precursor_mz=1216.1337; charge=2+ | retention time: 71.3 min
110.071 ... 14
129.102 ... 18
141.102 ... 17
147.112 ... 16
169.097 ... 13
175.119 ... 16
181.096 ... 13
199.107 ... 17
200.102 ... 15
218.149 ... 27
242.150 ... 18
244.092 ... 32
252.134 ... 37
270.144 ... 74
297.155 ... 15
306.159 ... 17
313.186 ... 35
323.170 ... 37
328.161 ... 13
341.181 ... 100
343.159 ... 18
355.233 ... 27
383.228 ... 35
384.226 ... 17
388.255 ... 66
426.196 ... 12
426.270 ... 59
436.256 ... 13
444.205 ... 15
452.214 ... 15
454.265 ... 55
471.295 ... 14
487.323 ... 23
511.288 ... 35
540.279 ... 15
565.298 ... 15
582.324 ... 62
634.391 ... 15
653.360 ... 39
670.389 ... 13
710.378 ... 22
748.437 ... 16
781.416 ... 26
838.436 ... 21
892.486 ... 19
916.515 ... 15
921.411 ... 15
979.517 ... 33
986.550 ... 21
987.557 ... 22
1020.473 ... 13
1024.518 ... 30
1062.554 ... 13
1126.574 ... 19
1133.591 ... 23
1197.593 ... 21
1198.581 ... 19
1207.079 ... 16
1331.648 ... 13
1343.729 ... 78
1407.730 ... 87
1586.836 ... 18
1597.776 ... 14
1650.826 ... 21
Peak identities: y1 147.112 | y2 218.149 | y4 388.255 | y5 487.323 | y6 634.391 | y7 748.437 | y9 892.486 | y10 979.517 | y12 1197.593 | y14 1407.730 | y16 1650.826 | b2 169.097 | b3 270.144 | b4 341.181 | b5 454.265 | b6 582.324 | b7 653.360 | b8 781.416 | b9 838.436 | b10 1024.518 | y1-H2O 129.102 | y11-CH4SO 1062.554 | y12-CH4SO 1133.591 | y14-CH4SO 1343.729 | y16-CH4SO 1586.836 | b3-H2O 252.134 | b4-H2O 323.170 | b5-H2O 436.256 | b6-NH3 565.298 | a2 141.102 | a3 242.150 | a4 313.186 | a5 426.270 | int. PT-H2O 181.096 | int. PT 199.107 | int. QA 200.102 | int. QAQ 328.161 | int. PTAI 383.228 | int. AIQA 384.226 | int. PTAIQ 511.288
Candidate: APTAIQAQGWPIAM[Oxidation]SGSNFVGIAK
Match confidence: 90%
Other possibilities: none
Modified residues: oxidation on M14
Monoisotopic mass: 2430.2366 Da
Matched intensity: 76%
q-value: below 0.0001
Residues the ladder does not order: A1-P2, P11-I12, A13-M14, G16-S17, G21-I22

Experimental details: The material is from Drosophila melanogaster. Protease: trypsin. Instrument: Q Exactive, HCD.